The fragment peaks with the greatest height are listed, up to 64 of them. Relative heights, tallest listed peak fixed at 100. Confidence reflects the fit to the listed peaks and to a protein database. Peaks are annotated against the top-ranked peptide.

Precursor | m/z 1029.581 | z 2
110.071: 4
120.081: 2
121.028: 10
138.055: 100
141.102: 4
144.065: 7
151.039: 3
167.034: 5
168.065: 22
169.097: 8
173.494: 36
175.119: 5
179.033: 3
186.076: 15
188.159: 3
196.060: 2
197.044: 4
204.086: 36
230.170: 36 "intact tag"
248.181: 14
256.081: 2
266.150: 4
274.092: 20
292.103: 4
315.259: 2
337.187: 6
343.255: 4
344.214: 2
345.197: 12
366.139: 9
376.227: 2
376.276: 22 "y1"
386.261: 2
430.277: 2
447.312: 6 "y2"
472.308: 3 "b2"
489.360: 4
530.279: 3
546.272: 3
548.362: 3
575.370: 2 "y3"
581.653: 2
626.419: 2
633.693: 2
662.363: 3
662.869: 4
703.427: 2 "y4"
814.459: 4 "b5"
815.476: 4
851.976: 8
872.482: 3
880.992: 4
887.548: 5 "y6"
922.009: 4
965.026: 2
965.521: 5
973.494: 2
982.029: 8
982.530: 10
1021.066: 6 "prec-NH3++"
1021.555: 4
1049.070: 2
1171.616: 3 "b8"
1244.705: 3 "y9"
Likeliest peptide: NK[TMT6plex]LNDLEDALQQAK[TMT6plex]
Probability: 90%
Elemental formula: C83[13C]8H154N22[15N]2O29
Calculated monoisotopic mass: 2057.1523 Da
Matched intensity: 18%
Protein match: Keratin, type II cytoskeletal 1 (KRT1, P04264)
Organism: Homo sapiens
Precursor neutral mass: 2057.147 Da
Residues whose order the peaks leave open: N1-K2, L3-D5, L6-D8, A9-L10

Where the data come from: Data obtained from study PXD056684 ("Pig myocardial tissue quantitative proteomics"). Source species: Sus scrofa domesticus. Conditions of this sample: strain: Large White; material: myocardial tissue. Digestion enzyme: trypsin. Fragment spectra were generated by HCD and measured on Orbitrap Fusion.